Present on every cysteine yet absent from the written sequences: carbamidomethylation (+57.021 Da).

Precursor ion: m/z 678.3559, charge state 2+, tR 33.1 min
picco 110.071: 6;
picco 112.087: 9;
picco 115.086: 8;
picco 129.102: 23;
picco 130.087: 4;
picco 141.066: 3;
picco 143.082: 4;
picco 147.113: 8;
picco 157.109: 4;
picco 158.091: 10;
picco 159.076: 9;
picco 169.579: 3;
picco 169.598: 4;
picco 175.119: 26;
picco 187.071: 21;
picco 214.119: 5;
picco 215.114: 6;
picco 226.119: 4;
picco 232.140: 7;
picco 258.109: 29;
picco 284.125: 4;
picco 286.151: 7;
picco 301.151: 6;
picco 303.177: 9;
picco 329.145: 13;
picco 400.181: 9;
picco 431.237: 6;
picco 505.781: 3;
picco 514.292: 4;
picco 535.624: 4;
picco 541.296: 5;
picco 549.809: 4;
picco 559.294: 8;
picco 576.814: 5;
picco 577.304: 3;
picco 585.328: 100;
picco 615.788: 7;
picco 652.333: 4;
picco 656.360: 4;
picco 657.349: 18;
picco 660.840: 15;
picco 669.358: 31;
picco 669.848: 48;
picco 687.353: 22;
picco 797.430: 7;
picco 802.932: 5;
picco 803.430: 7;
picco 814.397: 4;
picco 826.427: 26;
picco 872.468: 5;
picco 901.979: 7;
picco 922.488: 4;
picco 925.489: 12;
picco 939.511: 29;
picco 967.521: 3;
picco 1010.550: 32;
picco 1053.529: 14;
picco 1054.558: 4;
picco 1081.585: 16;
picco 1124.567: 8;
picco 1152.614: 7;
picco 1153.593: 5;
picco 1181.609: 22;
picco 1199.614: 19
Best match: GEAAALRQQQAGR (90%)
PTMs: none | Precursor error: -6.9 ppm | Measured neutral mass: 1354.697 Da | Specificity: one end was not made by the enzyme
Labelled peaks:
y1: 175.119
y2: 232.140
y3: 303.177
y4: 431.237
y5: 559.294
y6: 687.353
y9++: 514.292
y10++: 549.809
y11++: 585.328
b2: 187.071
b3: 258.109
b4: 329.145
b5: 400.181
b8: 797.430
b9: 925.489
b12: 1181.609
y1-H2O: 157.109
y1-NH3: 158.091
y2-NH3: 215.114
y3-NH3: 286.151
y7-NH3: 826.427
y8-NH3: 939.511
y9-NH3: 1010.550
y9-NH3++: 505.781
y10-NH3: 1081.585
y10-NH3++: 541.296
y11-NH3: 1152.614
y11-NH3++: 576.814
a2: 159.076
a4: 301.151
p-NH3++: 669.848
internal AA-CO: 115.086
internal AA: 143.082
internal AAA: 214.119
imm R-NH3: 112.087

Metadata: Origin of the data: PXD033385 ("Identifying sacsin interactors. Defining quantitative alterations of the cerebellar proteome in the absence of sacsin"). The study's record names Homo sapiens and Mus musculus. The proteins had been digested by trypsin. Fragmentation type: HCD.